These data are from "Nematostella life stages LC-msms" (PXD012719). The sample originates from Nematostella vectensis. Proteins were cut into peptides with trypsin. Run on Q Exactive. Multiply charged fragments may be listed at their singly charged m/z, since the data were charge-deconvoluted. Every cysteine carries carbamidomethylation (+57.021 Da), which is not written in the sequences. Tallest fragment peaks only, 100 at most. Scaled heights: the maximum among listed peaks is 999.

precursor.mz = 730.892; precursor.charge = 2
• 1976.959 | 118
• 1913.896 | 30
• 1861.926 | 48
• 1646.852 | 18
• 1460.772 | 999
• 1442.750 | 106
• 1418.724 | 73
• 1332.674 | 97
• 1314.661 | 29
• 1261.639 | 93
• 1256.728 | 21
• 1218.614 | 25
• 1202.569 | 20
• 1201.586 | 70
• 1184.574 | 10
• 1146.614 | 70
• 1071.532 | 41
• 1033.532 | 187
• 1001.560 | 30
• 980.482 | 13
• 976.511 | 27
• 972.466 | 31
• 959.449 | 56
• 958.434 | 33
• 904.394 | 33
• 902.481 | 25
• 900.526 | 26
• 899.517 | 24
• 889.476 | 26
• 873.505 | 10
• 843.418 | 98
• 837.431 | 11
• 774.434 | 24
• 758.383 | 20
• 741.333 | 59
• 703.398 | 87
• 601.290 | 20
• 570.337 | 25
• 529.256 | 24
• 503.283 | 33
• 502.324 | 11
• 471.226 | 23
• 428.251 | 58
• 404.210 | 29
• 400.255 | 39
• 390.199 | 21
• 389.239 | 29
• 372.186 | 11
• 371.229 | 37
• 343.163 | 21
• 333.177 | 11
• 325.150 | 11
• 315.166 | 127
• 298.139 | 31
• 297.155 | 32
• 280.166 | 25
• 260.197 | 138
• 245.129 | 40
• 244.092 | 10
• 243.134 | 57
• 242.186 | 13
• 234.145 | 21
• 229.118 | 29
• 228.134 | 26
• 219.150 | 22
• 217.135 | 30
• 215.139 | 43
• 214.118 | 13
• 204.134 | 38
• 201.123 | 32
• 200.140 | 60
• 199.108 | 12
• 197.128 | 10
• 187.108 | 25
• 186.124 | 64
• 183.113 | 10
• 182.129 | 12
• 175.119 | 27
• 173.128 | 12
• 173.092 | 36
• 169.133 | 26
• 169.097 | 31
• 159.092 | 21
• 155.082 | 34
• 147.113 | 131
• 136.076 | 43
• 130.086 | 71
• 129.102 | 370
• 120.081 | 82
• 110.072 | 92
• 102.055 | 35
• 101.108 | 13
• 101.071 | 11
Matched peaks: 147.113 y1 +K | 260.197 y2 +L | 389.239 y3 +E | 502.324 y4 +L | 703.398 y6 +SN | 889.476 y7 +W | 976.511 y8 +S | 1033.532 y9 +G | 1146.614 y10 +I | 1261.639 y11 +D | 1332.674 y12 +A | 200.140 b2 +KA | 315.166 b3 +D | 428.251 b4 +I | 758.383 b7 +GSW | 959.449 b9 +SN | 1201.586 b11 +LE | 601.290 b11²⁺ | 1314.661 b12 +L | 129.102 y1-H2O | 130.086 y1-NH3 | 242.186 y2-H2O | 371.229 y3-H2O | 182.129 b2-H2O | 183.113 b2-NH3 | 297.155 b3-H2O | 298.139 b3-NH3 | 471.226 b9-H2O²⁺ | 101.108 a1 | 400.255 a4 | 1460.772 p | 102.055 E immonium | 159.092 W immonium
Possible identities: {"KADIGSWSNLELK": "99%"}
Chemical formula: C65H105N17O21 | Calculated mass: 1459.7671 Da | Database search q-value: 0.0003 | Source protein: Cysteine and histidine-rich domain-containing protein 1 (NEMVEDRAFT_v1g102256, A7S2K5) | Species: Nematostella vectensis | Neutral mass: 1459.769 Da | Residues whose order the peaks leave open: S8-N9